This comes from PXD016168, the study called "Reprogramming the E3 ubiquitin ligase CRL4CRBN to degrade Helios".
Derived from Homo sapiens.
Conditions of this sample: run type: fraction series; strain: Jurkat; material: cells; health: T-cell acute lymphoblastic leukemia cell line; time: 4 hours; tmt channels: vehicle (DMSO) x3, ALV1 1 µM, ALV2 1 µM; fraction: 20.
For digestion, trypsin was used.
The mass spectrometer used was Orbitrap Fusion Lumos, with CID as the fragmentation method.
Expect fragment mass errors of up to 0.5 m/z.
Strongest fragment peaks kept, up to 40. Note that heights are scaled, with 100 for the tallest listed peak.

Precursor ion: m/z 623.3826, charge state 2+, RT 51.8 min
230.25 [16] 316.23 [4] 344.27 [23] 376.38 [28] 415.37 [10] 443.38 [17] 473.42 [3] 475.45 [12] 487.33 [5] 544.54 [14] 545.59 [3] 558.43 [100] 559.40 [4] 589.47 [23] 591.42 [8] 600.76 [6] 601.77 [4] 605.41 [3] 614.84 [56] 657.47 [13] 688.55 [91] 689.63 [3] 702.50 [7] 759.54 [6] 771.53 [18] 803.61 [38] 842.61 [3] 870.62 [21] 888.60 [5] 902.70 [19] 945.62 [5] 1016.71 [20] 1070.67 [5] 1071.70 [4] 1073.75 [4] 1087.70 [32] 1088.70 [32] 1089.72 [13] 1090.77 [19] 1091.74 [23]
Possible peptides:
1. [TMT6plex]-NVDVNVK[TMT6plex], 0.99
PTMs: a TMT 6/10/11-plex tag on the N-terminus and a TMT 6/10/11-plex tag on K7
Molecular formula: C49[13C]8H98N12[15N]2O16
Monoisotopic mass: 1244.7494 Da
Mass error: +1.0 ppm
Matched intensity: 67%
Backbone bonds with an ion: 6 of 6
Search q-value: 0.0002
Organism: Homo sapiens
Measured neutral mass: 1244.751 Da
Annotated peaks: 316.23 -> a1; 344.27 -> b1; 376.38 -> y1; 415.37 -> a2; 443.38 -> b2; 475.45 -> y2; 558.43 -> b3; 559.40 -> b3 M+1; 589.47 -> y3; 614.84 -> parent-H2O^2+; 657.47 -> b4; 688.55 -> y4; 689.63 -> y4 M+1; 771.53 -> b5; 803.61 -> y5; 842.61 -> a6; 870.62 -> b6; 902.70 -> y6